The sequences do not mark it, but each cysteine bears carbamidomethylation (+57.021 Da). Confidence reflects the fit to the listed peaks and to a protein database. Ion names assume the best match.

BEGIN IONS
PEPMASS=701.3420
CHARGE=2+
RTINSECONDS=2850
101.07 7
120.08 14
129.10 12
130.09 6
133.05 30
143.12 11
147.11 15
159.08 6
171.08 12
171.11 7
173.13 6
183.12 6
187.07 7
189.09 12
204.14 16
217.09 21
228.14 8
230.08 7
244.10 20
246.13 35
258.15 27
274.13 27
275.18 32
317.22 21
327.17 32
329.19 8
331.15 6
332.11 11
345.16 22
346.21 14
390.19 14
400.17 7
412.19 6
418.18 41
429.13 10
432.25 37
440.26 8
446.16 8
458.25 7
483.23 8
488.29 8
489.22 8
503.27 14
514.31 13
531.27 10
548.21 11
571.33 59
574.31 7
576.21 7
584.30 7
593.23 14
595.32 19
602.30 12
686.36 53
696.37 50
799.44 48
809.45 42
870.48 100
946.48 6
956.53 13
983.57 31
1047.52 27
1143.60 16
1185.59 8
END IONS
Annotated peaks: 147.11 [y1 +K], 317.22 [y3 +GL], 432.25 [y4 +N[+0.9840]], 595.32 [y5 +Y], 696.37 [y6 +T], 809.45 [y7 +I], 956.53 [y8 +F], 1185.59 [y10 +DN], 217.09 [b2 +TD], 332.11 [b3 +D], 446.16 [b4 +N], 593.23 [b5 +F], 129.10 [y1-H2O], 130.09 [y1-NH3], 584.30 [y10-H2O(2+)], 429.13 [b4-NH3], 576.21 [b5-NH3], 189.09 [a2], 120.08 [imm(F)]
Possible peptides: {"TDDNFITYN[+0.9840]GLK": 0.99}
Formula: C62H92N14O23 | Calculated mass: 1400.6460 Da | Share of listed intensity explained: 27% | From protein: Carbonic anhydrase (BTBSAS_10144, A0A1D2KNE6) | Position in protein: 81-92 | Taxon: Brochothrix thermosphacta | Precursor neutral mass: 1400.669 Da | Order not shown by the fragments: T1-D2, G10-L11

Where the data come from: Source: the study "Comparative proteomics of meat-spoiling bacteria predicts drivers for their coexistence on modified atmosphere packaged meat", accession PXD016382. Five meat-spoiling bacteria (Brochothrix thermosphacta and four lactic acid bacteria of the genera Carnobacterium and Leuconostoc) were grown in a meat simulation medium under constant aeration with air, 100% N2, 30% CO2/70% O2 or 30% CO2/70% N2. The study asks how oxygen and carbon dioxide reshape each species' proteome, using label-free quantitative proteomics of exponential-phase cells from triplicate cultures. Recorded for this sample: material: bacterial cells; medium: meat simulation medium; time: exponential growth phase. The peptides come from proteins digested with trypsin. The spectra come from Q Exactive HF-X, and fragmentation was by HCD.